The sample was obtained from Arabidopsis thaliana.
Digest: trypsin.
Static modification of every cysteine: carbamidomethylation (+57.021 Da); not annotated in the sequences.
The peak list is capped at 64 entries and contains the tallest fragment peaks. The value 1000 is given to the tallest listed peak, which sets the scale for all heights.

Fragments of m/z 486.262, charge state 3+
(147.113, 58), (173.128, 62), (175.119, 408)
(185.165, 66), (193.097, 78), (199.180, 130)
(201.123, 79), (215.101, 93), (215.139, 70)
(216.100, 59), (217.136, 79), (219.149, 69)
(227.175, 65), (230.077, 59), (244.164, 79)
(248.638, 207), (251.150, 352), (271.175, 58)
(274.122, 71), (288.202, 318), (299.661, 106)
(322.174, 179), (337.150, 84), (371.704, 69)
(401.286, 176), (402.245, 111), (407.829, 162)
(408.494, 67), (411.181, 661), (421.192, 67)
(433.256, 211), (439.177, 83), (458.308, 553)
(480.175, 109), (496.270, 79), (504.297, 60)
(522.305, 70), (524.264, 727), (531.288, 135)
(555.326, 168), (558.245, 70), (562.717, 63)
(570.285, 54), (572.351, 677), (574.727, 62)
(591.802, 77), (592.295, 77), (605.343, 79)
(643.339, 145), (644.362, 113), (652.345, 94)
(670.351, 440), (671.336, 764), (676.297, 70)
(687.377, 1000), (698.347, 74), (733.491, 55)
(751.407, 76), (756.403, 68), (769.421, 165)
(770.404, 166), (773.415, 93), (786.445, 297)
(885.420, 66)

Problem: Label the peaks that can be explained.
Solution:
  175.119 y1 +R
  288.202 y2 +L
  401.286 y3 +L
  458.308 y4 +G
  572.351 y5 +N
  687.377 y6 +D
  786.445 y7 +V
  251.150 b2 +LH
  411.181 b3 +C
  524.264 b4 +I
  671.336 b5 +F
  770.404 b6 +V
  885.420 b7 +D
  271.175 y2-NH3
  555.326 y5-NH3
  670.351 y6-NH3
  769.421 y7-NH3
  496.270 a4
  643.339 a5
  199.180 internal LL-CO
  215.101 internal VD
  227.175 internal LL
  230.077 internal DN
  274.122 internal CI
  421.192 internal CIF
  558.245 internal HCIF

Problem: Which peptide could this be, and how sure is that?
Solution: {"LHCIFVDNGLLR": 0.99}

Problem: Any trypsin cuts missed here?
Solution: Zero.

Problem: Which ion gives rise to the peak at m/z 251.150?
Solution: Identity of m/z 251.150: b2 - the first 2 residues (LH), charge 1+.

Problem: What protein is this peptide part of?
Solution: GMP synthase [glutamine-hydrolyzing] (At1g63660, Q9CAD1), residues 255 to 266; it is shared, with other genes numbering 3.

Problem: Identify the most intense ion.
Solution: Ion y6 is the peak at m/z 687.377: the last 6 residues (DNGLLR), charge 1+.